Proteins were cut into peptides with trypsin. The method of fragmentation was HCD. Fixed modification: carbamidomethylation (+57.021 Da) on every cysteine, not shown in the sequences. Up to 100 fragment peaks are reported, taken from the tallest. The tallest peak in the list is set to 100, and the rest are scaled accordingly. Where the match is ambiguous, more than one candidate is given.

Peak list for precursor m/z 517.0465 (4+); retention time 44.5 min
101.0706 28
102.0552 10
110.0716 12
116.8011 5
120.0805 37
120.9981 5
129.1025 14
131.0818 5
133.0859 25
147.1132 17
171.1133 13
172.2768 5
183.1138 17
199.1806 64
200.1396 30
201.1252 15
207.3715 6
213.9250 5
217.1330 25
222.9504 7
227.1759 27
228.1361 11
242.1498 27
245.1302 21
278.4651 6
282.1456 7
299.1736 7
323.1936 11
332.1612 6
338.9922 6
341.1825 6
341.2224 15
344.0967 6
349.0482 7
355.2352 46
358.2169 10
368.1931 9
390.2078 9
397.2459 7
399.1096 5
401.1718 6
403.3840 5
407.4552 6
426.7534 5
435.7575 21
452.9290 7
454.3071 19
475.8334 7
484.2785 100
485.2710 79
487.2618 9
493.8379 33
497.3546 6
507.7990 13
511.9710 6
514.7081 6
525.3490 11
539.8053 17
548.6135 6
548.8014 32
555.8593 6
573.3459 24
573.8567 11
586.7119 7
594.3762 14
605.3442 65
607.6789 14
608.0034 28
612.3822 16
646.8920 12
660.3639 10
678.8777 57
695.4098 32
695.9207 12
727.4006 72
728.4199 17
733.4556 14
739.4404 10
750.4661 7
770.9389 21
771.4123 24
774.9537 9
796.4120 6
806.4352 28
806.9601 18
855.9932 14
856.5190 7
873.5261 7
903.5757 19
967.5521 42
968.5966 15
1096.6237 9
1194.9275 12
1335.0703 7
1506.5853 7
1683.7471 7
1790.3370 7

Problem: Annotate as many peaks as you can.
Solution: 484.2785: y8++, 485.2710: y12+++, 727.4006: y12++, 605.3442: y10++, 199.1806: a2, 678.8777: y11++, 355.2352: b3, 967.5521: y8, 120.0805: Imm-F, 548.8014: y9++, 695.4098: y12-CH4SO++, 200.1396: y2-H2O, 101.0706: Imm-Q, 806.4352: y14++, 242.1498: internal LQ, 227.1759: b2, 217.1330: internal PF-CO, 573.3459: y10-CH4SO++, 245.1302: internal PF, 435.7575: y7++, 454.3071: b4, 147.1132: y1, 539.8053: y9-H2O++, 612.3822: b6, 201.1252: y2-NH3, 129.1025: y1-H2O, 171.1133: internal VA, 110.0716: Imm-H, 525.3490: b5, 228.1361: internal QV, 323.1936: y8+++, 102.0552: Imm-E, 452.9290: y11+++, 299.1736: internal QVA, 332.1612: internal SPF

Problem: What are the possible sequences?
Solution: LLQVASPFLEPHLVRM(ox)AK (0.99)

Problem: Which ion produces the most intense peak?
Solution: The signal at m/z 484.2785 is annotated y8++: the last 8 residues (PHLVRMAK), charge 2+.

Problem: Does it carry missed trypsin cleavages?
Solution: Yes, 1: after R15.

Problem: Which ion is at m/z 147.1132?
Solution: The m/z 147.1132 peak is y1, meaning the last residue (K), charge 1+.